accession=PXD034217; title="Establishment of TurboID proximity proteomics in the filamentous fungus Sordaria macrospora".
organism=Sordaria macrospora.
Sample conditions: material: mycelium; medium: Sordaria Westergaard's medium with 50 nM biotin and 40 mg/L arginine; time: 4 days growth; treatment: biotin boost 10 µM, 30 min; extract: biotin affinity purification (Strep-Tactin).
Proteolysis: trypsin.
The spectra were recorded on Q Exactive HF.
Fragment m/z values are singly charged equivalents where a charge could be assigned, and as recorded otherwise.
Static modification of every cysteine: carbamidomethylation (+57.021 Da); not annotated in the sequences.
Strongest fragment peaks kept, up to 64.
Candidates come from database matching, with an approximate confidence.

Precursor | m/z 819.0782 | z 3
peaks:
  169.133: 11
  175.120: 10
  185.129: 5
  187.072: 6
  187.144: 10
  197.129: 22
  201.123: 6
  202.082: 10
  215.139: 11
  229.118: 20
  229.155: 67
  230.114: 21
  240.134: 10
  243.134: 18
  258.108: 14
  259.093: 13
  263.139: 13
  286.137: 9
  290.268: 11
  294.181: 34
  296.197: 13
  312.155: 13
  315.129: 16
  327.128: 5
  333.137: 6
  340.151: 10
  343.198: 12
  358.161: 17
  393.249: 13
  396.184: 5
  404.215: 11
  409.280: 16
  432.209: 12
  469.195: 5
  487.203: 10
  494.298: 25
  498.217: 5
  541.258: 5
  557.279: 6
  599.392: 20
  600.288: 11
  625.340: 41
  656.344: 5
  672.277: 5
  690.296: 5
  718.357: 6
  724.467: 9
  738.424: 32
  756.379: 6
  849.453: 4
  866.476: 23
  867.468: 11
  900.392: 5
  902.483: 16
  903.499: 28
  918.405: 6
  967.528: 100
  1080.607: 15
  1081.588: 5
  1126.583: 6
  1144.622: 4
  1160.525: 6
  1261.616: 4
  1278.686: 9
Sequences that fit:
1. SSTGVEEVELENTLTQIMTVFK [confident, 99%]
Mods: none
Elemental formula: C106H175N25O39S
Monoisotopic mass: 2454.2200 Da
Precursor mass error: -2.9 ppm
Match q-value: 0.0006
Species: Sordaria macrospora
Order not shown by the fragments: S1-G4, V8-E9, L10-E11, N12-T13, F21-K22
Fragment assignments: 187.144 = int(TL-CO), 197.129 = y3++, 201.123 = int(TV), 215.139 = int(TL), 229.118 = int(VE), 230.114 = int(TQ), 243.134 = int(EL), 258.108 = b3-H2O, 259.093 = int(EE), 286.137 = int(GVE), 294.181 = y2, 315.129 = b4-H2O, 333.137 = b4, 340.151 = int(VEE-H2O), 343.198 = int(LTQ), 358.161 = int(VEE), 393.249 = y3, 404.215 = a5, 432.209 = b5, 487.203 = int(EEVE), 494.298 = y4, 625.340 = y5, 672.277 = b7-H2O, 690.296 = b7, 738.424 = y6, 849.453 = y7-NH3, 866.476 = y7, 900.392 = b9-H2O, 918.405 = b9, 967.528 = y8, 1080.607 = y9, 1160.525 = b11, 1278.686 = y11-NH3